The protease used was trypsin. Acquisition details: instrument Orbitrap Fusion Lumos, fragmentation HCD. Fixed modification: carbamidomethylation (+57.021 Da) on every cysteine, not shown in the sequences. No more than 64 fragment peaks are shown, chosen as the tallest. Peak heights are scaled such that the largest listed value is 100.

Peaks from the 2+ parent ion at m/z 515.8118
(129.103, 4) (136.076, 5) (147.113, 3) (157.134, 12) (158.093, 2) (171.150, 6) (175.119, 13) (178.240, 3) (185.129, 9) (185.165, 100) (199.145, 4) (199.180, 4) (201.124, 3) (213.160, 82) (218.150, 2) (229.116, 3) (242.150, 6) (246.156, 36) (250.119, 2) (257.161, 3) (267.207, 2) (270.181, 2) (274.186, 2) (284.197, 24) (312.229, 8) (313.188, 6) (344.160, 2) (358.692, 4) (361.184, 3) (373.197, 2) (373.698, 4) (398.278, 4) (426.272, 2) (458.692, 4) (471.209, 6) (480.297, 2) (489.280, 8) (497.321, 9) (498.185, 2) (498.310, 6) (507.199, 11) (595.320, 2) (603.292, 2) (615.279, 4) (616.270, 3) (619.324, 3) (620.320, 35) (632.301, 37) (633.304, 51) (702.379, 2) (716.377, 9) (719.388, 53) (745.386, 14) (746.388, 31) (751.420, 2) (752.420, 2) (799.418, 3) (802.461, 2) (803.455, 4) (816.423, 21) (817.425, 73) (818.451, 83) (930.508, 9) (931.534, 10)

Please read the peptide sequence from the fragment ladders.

The neutral mass is 1029.609 Da for the 2+ precursor at m/z 515.8118.

Here is the y series, read from the C-terminus and starting from water plus a proton (19.018):
y1 175.119: +156.101 = R
y2 274.186: +99.067 = V
y4 489.280: +215.094 = perhaps N + T, or Q + S (order unknown)
y5 620.320: +131.040 = M
y6 719.388: +99.068 = V
y7 818.451: +99.063 = V
y8 931.534: +113.083 = L/I
From the last y ion to the intact peptide (MH+): 99.08 = V

Start at 1.007 (a proton) and follow the b series from the N-terminus:
b2 213.160: +212.153 = perhaps L/I + V (order unknown)
b3 312.229: +99.069 = V

Partial sequence: VLVVM[215.094]VR. I and L are not distinguished.

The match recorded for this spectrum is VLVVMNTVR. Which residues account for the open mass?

NT accounts for the 215.094 gap (calc. 215.091).
The whole peptide comes to 1029.600 Da, against 1029.609 measured.

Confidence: 90%
Assigned peaks: 158.093 y1-NH3, 171.150 int VV-CO, 175.119 y1, 185.165 a2, 199.145 int VV, 201.124 int TV, 213.160 b2, 257.161 y2-NH3, 274.186 y2, 312.229 b3, 489.280 y4, 603.292 y5-NH3, 620.320 y5, 719.388 y6, 818.451 y7, 931.534 y8
Probably co-isolated: VLALDGVDAR (2+), giving 246.156 y2, 284.197 b3, 361.184 y3, 632.301 y6, 745.386 y7, 816.423 y8